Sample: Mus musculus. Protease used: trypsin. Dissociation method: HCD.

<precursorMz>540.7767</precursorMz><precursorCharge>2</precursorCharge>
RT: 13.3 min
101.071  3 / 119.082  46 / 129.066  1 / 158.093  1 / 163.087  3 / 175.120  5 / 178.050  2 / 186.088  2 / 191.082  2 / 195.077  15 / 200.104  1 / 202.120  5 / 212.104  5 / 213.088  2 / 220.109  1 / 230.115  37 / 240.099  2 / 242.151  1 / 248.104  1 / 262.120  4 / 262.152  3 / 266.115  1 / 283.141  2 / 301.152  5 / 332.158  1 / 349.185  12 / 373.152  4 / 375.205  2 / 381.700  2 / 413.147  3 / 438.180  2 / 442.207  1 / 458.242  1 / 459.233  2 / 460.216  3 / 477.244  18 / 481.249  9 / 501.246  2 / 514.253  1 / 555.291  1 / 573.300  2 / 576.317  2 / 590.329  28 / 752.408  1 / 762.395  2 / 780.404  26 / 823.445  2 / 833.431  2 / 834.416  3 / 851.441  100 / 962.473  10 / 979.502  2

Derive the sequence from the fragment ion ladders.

Precursor at m/z 540.7767 and 2+, hence neutral mass 1079.539 Da.

y fragments, read from the C-terminus, starting with one water and one proton (19.018):
y1 175.120: +156.102 = R
y2 262.152: +87.032 = S
y3 349.185: +87.033 = S
y4 477.244: +128.059 = Q
y5 590.329: +113.085 = L/I
y6 780.404: +190.075 = W(+3.99)
y7 851.441: +71.037 = A
y8 979.502: +128.061 = Q
Remainder from the last y ion to MH+: 101.04 = T

For the b series, read from the N-terminus and start from a proton (1.007):
b2 230.115: +229.108 = a gap that fits Q + T (order open)
b3 301.152: +71.037 = A

The matching peptide is TQAW(+3.99)LQSSR; 1079.536 Da is its calculated mass. The masses do not tell L from I, so that choice is not read from the ladders.

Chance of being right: 90%
Assigned peaks:
- y1, 175.120
- y2, 262.152
- y3, 349.185
- y4, 477.244
- y5, 590.329
- y6, 780.404
- y7, 851.441
- y8, 979.502
- b2, 230.115
- b3, 301.152
- y1-NH3, 158.093
- y3-NH3, 332.158
- y4-H2O, 459.233
- y4-NH3, 460.216
- y5-NH3, 573.300
- y6-H2O, 762.395
- y6-H2O²⁺, 381.700
- y7-H2O, 833.431
- y7-NH3, 834.416
- y8-NH3, 962.473
- y8-H2O²⁺, 481.249
- b2-H2O, 212.104
- b2-NH3, 213.088
- b3-H2O, 283.141
- a2, 202.120
- internal-QA, 200.104
- internal-LQ, 242.151
- internal-AW(+3.99), 262.120
- internal-AW(+3.99)L, 375.205
- Q immonium, 101.071